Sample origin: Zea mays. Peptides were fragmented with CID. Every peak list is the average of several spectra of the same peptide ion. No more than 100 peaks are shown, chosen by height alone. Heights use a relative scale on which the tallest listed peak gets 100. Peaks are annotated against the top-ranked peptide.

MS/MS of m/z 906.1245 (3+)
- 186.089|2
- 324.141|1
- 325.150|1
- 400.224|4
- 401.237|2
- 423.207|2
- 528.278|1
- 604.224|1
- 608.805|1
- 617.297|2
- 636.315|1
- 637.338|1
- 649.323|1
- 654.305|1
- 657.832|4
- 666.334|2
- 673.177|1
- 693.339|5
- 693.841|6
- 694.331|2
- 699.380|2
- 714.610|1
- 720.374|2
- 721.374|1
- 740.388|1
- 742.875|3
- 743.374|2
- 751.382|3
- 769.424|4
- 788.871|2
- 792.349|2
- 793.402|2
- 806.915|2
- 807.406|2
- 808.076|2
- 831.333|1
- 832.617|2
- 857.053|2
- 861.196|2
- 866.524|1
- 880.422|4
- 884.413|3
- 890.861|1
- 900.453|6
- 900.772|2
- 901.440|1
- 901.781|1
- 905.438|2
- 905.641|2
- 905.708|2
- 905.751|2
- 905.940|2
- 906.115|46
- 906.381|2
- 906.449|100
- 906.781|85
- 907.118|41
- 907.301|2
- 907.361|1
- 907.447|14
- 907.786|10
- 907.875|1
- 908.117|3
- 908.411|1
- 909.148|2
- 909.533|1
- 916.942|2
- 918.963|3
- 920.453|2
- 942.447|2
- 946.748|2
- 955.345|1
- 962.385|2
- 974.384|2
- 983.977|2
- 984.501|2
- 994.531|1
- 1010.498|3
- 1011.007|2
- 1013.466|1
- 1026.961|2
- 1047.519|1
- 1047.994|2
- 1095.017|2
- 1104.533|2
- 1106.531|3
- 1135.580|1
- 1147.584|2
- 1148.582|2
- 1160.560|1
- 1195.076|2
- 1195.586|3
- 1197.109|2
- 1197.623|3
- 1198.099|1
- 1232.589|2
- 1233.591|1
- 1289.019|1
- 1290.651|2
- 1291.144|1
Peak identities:
  400.224 y4+
  528.278 y5+ +Q
  769.424 y8+ +AGL
  1047.519 y10+ +YD
  1104.533 y11+ +G
  1232.589 y12+ +Q
  666.334 y13++ +V
  918.963 y18++
  1147.584 y22++
  1197.109 y23++ +V
  324.141 b2+ +HW
  423.207 b3+ +V
  637.338 b5+ +TL
  751.382 b6+ +N
  880.422 b7+ +E
  657.832 b11++
  693.339 b12++ +A
  742.875 b13++ +V
  806.915 b14++ +Q
  916.942 b16++ +GY
  1095.017 b20++
  793.402 y16-NH3++
  649.323 b11-NH3++
  908.411 b16-NH3++
  900.453 p-NH3+++
  906.115 p+++
  693.841 b12++ M+1
  694.331 b12++ M+2
  743.374 b13++ M+1
  807.406 b14++ M+1
  900.772 p-NH3+++ M+1
  906.449 p+++ M+1
  906.781 p+++ M+2
  907.118 p+++ M+3
  1197.623 y23++ M+1
  1233.591 y12+ M+1
Potential peptides:
1. HWVTLNEPHTVAVQGYDAGLQAPGR	near certain, 99%
Modifications: none
Bonds covered: 14 of 24